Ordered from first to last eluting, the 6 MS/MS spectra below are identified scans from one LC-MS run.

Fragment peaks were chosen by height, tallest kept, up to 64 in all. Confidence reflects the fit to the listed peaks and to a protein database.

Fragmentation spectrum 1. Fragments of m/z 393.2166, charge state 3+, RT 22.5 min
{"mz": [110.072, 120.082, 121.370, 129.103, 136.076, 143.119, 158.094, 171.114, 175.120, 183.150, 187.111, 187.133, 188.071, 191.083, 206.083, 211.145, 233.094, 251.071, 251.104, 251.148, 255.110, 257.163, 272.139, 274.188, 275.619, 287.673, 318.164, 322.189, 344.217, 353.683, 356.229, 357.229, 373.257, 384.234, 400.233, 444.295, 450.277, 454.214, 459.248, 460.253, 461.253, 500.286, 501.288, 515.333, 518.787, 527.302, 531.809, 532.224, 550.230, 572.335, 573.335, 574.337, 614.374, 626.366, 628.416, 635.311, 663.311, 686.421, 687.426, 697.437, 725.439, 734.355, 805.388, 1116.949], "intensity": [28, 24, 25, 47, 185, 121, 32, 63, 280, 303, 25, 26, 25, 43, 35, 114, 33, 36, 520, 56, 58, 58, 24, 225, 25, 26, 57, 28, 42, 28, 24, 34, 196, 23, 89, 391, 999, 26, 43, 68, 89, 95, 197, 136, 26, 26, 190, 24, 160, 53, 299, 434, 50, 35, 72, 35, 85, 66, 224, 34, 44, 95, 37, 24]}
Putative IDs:
#1 DYDRLAAVVR: 0.99
Assignments: 175.12 is y1 +R, 274.19 is y2 +V, 373.26 is y3 +V, 187.13 is y3++, 444.30 is y4 +A, 515.33 is y5 +A, 628.42 is y6 +L, 450.28 is y8++ +DR, 531.81 is y9++ +Y, 550.23 is b4, 275.62 is b4++, 663.31 is b5 +L, 734.36 is b6 +A, 805.39 is b7 +A, 158.09 is y1-NH3, 257.16 is y2-NH3, 356.23 is y3-NH3, 532.22 is b4-H2O, 251.10 is a2, 143.12 is int(AV-CO), 171.11 is int(AV), 272.14 is int(DR), 136.08 is imm(Y)

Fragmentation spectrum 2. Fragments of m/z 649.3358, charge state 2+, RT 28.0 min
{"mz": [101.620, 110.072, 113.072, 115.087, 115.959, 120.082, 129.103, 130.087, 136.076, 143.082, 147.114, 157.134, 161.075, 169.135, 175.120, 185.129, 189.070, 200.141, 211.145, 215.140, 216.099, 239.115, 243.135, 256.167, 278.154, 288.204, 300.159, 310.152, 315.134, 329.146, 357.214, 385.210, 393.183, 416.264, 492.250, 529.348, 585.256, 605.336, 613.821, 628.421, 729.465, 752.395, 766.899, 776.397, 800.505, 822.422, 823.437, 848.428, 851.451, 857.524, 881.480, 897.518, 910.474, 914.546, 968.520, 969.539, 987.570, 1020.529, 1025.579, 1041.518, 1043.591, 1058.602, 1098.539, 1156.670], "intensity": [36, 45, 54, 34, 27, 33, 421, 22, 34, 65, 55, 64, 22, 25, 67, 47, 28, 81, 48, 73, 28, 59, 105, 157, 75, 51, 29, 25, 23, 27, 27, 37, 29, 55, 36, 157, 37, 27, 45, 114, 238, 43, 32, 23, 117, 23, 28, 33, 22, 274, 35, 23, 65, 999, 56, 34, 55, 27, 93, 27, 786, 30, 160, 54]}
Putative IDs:
#1 AKGMSAFIVDMK: 0.90
Assignments: 147.11 is y1 +K, 278.15 is y2 +M, 393.18 is y3 +D, 492.25 is y4 +V, 605.34 is y5 +I, 823.44 is y7 +AF, 910.47 is y8 +S, 1041.52 is y9 +M, 1098.54 is y10 +G, 613.82 is y11++ +K, 200.14 is b2 +AK, 1020.53 is b10, 129.10 is y1-H2O, 130.09 is y1-NH3, 120.08 is imm(F)
Likely interfering peptide: AAIEGGATVIQLR (2+), giving 143.08 is b2, 175.12 is y1, 256.17 is b3, 288.20 is y2, 385.21 is b4, 416.26 is y3, 529.35 is y4, 628.42 is y5, 729.47 is y6, 800.51 is y7, 857.52 is y8, 914.55 is y9, 1043.59 is y10, 1156.67 is y11

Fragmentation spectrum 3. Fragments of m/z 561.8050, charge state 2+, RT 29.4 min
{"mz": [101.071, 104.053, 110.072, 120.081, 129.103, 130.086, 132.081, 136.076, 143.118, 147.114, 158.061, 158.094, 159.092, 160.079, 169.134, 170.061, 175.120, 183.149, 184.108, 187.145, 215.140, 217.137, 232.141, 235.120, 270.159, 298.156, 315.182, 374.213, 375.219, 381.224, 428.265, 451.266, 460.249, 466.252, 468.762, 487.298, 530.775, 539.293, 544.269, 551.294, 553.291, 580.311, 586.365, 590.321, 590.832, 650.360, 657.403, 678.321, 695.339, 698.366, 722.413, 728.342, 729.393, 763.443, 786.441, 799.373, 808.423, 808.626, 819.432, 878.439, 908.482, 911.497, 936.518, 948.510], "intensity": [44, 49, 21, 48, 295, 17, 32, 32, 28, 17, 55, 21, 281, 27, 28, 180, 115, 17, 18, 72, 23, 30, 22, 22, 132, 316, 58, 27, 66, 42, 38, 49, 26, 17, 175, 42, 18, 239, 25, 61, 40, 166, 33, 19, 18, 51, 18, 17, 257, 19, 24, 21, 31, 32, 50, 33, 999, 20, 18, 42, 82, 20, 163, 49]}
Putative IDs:
#1 WKLDEYLR: 0.99
Assignments: 175.12 is y1 +R, 451.27 is y3 +YL, 580.31 is y4 +E, 695.34 is y5 +D, 808.42 is y6 +L, 936.52 is y7 +K, 468.76 is y7++, 315.18 is b2 +WK, 428.27 is b3 +L, 158.09 is y1-NH3, 460.25 is y7-NH3++, 298.16 is b2-NH3, 553.29 is p-NH3++, 136.08 is imm(Y), 159.09 is imm(W)

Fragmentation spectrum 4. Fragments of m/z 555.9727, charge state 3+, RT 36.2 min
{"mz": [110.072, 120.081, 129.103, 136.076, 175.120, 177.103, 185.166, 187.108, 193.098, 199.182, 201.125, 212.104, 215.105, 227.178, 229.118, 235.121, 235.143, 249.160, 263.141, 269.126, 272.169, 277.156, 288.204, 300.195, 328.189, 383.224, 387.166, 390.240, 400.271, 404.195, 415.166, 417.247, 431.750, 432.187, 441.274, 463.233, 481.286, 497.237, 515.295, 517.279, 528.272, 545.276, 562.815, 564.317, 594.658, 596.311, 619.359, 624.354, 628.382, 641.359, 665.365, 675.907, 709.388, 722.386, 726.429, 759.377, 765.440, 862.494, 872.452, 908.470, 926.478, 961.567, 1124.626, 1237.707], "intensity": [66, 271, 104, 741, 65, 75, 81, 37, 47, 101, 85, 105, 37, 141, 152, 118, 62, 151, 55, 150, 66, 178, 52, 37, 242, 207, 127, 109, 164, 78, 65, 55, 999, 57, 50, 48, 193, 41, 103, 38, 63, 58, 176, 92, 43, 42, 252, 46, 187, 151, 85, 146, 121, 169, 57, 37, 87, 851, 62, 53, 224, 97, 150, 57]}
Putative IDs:
#1 GDKVQLVGFGTFEIR: 0.90
Assignments: 175.12 is y1 +R, 288.20 is y2 +I, 417.25 is y3 +E, 564.32 is y4 +F, 665.37 is y5 +T, 722.39 is y6 +G, 926.48 is y8 +GF, 641.36 is b6, 908.47 is y8-H2O, 120.08 is imm(F)

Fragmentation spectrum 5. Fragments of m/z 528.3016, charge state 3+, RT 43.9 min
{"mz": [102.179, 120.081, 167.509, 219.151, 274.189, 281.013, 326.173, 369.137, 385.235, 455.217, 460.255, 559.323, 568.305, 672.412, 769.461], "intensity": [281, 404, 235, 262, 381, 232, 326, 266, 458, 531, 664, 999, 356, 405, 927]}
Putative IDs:
#1 VFPEVEIPLVGEVR: 0.90
Assignments: 274.19 is y2 +VR, 460.26 is y4 +GE, 559.32 is y5 +V, 672.41 is y6 +L, 769.46 is y7 +P, 385.24 is y7++, 219.15 is a2, 326.17 is int(PEV), 455.22 is int(PEVE), 568.31 is int(PEVEI), 120.08 is imm(F)

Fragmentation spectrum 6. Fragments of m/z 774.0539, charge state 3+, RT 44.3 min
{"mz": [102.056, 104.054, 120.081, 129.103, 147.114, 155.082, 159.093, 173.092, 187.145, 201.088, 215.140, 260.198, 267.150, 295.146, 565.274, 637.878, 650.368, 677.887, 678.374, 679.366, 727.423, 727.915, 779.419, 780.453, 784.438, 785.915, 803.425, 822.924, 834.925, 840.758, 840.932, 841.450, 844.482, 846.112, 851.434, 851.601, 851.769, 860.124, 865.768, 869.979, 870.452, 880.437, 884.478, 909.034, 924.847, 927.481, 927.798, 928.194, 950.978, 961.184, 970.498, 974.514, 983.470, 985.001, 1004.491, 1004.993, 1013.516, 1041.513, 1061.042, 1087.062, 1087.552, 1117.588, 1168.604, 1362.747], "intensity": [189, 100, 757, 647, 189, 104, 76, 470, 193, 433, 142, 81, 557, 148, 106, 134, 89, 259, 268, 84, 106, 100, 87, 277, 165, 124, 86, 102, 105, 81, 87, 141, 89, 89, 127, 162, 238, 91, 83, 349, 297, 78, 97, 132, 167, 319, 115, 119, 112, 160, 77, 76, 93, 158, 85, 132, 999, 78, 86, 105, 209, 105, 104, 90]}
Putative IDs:
#1 FFGDDGNNVAAEAMQLLPVRR: 0.90
Assignments: 677.89 is y12++, 727.42 is y13++ +V, 784.44 is y14++ +N, 841.45 is y15++ +N, 869.98 is y16++ +G, 927.48 is y17++ +D, 985.00 is y18++ +D, 1013.52 is y19++ +G, 1087.06 is y20++ +F, 295.15 is b2 +FF, 1004.49 is y19-H2O++, 1004.99 is y19-NH3++, 267.15 is a2, 102.06 is imm(E), 104.05 is imm(M), 120.08 is imm(F)

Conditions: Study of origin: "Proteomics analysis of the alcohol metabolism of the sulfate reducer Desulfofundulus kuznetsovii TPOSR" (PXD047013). Sampled organism(s): Desulfofundulus sp. TPOSR. Protein digestion was performed with trypsin. The measurements used Orbitrap Exploris 480 as the mass spectrometer and HCD for fragmentation.